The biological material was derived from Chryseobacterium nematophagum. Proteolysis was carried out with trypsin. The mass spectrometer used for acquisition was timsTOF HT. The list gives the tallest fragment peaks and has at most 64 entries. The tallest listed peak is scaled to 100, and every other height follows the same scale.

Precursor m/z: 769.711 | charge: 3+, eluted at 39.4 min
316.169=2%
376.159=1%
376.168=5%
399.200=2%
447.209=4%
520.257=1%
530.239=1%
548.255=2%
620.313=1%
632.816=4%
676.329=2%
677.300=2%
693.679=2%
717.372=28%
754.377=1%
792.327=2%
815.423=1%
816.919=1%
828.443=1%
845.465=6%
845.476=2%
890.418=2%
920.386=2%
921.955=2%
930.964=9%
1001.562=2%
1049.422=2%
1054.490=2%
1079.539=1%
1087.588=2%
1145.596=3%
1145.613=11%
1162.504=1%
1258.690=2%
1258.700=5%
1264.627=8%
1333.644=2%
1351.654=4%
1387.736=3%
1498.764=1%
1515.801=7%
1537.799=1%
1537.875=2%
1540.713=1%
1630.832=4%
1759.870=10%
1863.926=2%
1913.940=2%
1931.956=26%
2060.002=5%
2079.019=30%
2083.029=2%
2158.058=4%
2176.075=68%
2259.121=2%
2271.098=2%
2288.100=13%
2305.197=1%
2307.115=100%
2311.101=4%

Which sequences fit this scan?
MPFATEDQEIGSGVKPVMQSR (near certain, 99%)

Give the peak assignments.
2307.115 = p | 2176.075 = y20 | 2079.019 = y19 | 717.372 = y6 | 1931.956 = y18 | 1145.613 = y11 | 1759.870 = y16 | 930.964 = y17++ | 1515.801 = y14 | 845.465 = y7 | 376.168 = b3 | 2158.058 = y20-H2O | 447.209 = b4 | 1630.832 = y15 | 1387.736 = y13 | 1049.422 = b9 | 1001.562 = y9 | 316.169 = internal-PFA | 548.255 = b5 | 693.679 = y19+++ | 792.327 = b7 | 920.386 = b8 | 677.300 = b6 | 1913.940 = y18-H2O | 921.955 = y17-H2O++ | 1258.690 = y12 | 1079.539 = y20-H2O++ | 1162.504 = b10 | 520.257 = a5 | 530.239 = b5-H2O | 1498.764 = y14-NH3 | 620.313 = y5 | 828.443 = y7-NH3